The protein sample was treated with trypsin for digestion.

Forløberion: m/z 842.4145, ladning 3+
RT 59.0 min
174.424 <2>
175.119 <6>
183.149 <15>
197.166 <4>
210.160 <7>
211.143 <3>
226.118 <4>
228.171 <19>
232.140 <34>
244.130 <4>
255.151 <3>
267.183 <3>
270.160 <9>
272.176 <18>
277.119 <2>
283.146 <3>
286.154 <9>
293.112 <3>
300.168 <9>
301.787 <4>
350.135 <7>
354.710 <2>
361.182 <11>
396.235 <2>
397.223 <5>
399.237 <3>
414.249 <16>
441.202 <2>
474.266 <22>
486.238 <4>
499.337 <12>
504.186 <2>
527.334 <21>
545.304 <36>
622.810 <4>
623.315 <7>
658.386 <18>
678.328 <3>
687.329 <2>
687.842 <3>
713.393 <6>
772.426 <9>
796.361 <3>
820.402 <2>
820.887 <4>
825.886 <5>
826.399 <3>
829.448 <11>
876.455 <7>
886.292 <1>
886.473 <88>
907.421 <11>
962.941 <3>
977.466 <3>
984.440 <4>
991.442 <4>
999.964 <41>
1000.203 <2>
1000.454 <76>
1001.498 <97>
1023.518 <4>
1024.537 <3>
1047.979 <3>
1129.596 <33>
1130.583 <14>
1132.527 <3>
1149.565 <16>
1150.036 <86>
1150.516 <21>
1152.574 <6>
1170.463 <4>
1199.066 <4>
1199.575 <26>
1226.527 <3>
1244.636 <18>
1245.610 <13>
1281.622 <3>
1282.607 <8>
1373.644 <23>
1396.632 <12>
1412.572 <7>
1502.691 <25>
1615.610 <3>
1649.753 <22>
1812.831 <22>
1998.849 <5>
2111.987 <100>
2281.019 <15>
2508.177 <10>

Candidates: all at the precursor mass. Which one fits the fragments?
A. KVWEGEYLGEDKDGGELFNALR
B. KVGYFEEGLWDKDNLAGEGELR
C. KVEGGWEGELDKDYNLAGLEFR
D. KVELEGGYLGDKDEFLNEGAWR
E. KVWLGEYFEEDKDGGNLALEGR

The answer is KVWLGEYFEEDKDGGNLALEGR, option E. b and y ion matches: 5 for A, 5 for B, 5 for C, 6 for D and 30 for E.

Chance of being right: 99%
Marked peaks:
* 2111.99 = y19
* 1001.50 = y10
* 886.47 = y9
* 999.96 = y18++
* 545.30 = y5
* 232.14 = y2
* 1129.60 = y11
* 1502.69 = y14
* 1373.64 = y13
* 474.27 = y4
* 1649.75 = y15
* 1812.83 = y16
* 527.33 = b4
* 228.17 = b2
* 1244.64 = y12
* 272.18 = int. WL-CO
* 658.39 = y6
* 414.25 = b3
* 2281.02 = y20-NH3
* 1396.63 = b11
* 499.34 = a4
* 829.45 = y8
* 361.18 = y3
* 286.15 = int. VW
* 300.17 = int. WL
* 772.43 = y7
* 210.16 = b2-H2O
* 876.46 = b7
* 350.14 = int. GEY
* 713.39 = b6
* 1152.57 = b9
* 175.12 = y1
* 397.22 = b3-NH3
* 991.44 = y18-NH3++
* 622.81 = y12++
* 1023.52 = b8
* 244.13 = int. DK
* 1199.07 = y21++
* 1281.62 = b10
* 1047.98 = y19-NH3++
* 211.14 = b2-NH3
* 962.94 = y17-NH3++
* 399.24 = int. VWL
* 293.11 = int. EY
* 678.33 = y13-H2O++
* 687.33 = y13++
* 277.12 = int. FE
* 396.24 = b3-H2O